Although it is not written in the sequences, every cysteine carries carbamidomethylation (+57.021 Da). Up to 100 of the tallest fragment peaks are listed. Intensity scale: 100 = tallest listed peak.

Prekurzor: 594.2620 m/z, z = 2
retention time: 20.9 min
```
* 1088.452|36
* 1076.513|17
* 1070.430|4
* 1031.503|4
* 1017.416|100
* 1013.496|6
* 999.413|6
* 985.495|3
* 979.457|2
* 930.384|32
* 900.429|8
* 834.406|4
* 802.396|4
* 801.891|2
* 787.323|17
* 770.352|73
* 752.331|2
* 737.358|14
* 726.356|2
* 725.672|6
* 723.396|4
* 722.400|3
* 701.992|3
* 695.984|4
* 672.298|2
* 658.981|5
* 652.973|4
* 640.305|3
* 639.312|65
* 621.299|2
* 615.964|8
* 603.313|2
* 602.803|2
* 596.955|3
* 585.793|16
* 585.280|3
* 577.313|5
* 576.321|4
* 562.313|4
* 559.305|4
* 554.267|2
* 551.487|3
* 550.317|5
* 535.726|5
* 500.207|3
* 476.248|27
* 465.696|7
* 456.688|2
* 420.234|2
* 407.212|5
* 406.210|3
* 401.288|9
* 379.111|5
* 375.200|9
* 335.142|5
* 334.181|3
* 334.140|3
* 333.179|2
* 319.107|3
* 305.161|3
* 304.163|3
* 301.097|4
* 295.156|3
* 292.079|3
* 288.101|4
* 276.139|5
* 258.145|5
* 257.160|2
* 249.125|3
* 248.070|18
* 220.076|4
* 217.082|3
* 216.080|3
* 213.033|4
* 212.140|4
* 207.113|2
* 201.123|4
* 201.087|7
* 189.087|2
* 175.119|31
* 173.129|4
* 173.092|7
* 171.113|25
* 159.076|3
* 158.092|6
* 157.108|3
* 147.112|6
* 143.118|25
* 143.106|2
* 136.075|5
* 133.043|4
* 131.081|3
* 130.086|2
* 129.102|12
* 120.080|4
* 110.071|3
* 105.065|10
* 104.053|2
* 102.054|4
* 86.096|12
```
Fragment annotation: y1+ +R (175.119), y2+ +E (304.163), y3+ +A (375.200), y4+ +T (476.248), y5+ +Y (639.312), y6+ +M (770.352), y7+ +C (930.384), y7++ (465.696), y8+ +S (1017.416), y9+ +A (1088.452), b2+ +VA (171.113), b3+ +S (258.145), y1-H2O+ (157.108), y1-NH3+ (158.092), y5-H2O+ (621.299), y7-H2O++ (456.688), y8-H2O+ (999.413), y8-H2O++ (500.207), y9-H2O++ (535.726), a2+ (143.118), int AS-CO (131.081), int AS (159.076), int TA (173.092), int AE (201.087), int SC-CO (220.076), int SC (248.070), int CM (292.079), int ASC-H2O (301.097), int ASC (319.107), int SCM (379.111), Imm-E (102.054), Imm-M (104.053), Imm-C(cam) (133.043), Imm-Y (136.075)
Putative peptide: VASCMYTAER - very strong, 99%
Modifications: only the fixed ones
Theoretical neutral mass: 1186.5111 Da
Mass error: -1.4 ppm
Protein match: Thioredoxin domain-containing protein (TGME49_258826, S8F409)
Position in protein: 739-748
Neutral mass: 1186.509 Da
Order not shown by the fragments: none

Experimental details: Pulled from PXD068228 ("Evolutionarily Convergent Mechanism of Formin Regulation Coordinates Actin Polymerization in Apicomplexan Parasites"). The material is from Toxoplasma gondii ME49. Conditions of this sample: strain: ME49; extract: in-gel tryptic digest. Enzyme: trypsin. The instrument in this experiment was Orbitrap Eclipse.